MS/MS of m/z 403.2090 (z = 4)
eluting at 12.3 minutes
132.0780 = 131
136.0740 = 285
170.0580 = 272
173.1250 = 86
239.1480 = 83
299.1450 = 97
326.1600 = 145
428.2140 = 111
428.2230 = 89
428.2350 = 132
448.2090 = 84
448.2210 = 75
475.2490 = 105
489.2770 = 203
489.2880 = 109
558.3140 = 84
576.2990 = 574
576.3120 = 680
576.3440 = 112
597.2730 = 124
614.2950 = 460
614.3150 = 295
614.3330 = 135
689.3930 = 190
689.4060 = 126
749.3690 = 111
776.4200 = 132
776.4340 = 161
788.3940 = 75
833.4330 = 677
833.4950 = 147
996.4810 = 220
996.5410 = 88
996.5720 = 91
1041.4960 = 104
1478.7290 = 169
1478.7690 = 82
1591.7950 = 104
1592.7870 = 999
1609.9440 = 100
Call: WRVGDYGSLSGREK (0.99)
Mods: none | Formula: C70H108N22O22 | Theoretical neutral mass: 1608.8009 Da | Matched intensity: 43% | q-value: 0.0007 | Protein match: Cathepsin Z (CTSZ, Q9UBR2) | Protein positions: 188-201 | Residues whose order the peaks leave open: R2-D5, G11-K14
Annotation:
489.2770: y4
576.3120: y5
689.3930: y6
776.4200: y7
833.4330: y8
996.4810: y9
475.2490: y13(3+)
614.2950: b5
558.3140: y5-H2O
326.1600: b2-NH3
597.2730: b5-NH3
299.1450: b5-NH3(2+)
428.2230: int(RVGD)
136.0740: Imm-Y

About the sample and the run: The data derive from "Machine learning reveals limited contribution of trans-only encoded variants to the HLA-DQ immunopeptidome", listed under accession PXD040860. Sampled organism(s): Homo sapiens. Sample details: run type: fraction series; strain: IHW09031; material: HLA-homozygous B lymphoblastoid cells; medium: RPMI with 15% fetal bovine serum and sodium pyruvate; extract: HLA-DQ-bound peptides (SPVL3 antibody affinity eluate); fraction: RP-HPLC fraction 19. The peptides under study were measured in the absence of a protease digestion step. Instrument: TripleTOF 5600.